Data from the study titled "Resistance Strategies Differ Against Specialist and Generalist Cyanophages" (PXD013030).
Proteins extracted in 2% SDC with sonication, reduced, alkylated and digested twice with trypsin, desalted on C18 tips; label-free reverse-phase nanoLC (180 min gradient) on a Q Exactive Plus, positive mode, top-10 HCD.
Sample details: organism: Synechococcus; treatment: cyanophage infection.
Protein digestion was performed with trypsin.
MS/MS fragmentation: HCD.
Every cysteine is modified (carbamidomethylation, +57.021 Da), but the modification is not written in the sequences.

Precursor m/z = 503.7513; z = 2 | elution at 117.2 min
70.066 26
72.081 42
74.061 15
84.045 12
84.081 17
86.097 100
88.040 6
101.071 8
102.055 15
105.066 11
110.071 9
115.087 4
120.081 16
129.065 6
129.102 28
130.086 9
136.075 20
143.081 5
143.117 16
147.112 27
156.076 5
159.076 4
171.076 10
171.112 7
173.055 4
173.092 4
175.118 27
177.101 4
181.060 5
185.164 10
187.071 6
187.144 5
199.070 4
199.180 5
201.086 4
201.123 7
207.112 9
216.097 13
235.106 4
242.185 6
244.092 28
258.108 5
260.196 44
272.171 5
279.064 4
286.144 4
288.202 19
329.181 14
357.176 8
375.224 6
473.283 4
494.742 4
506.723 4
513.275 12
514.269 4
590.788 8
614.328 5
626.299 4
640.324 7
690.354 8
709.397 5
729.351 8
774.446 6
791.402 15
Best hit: SQTWTDLR [fairly high]
Mods: none; Elemental formula: C43H67N13O15; Calculated monoisotopic mass: 1005.4880 Da; Error: +0.1 ppm; Share of listed intensity explained: 30%; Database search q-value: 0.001; Order not shown by the fragments: S1-Q2, W4-D6
Marked peaks: y1 175.12, y2 288.20, y5 690.35, y6 791.40, b2 216.10, b2-NH3 199.07, precursor-H2O++ 494.74, immonium T 74.06, immonium Q-NH3 84.05, immonium L/I 86.10, immonium D 88.04, immonium Q 101.07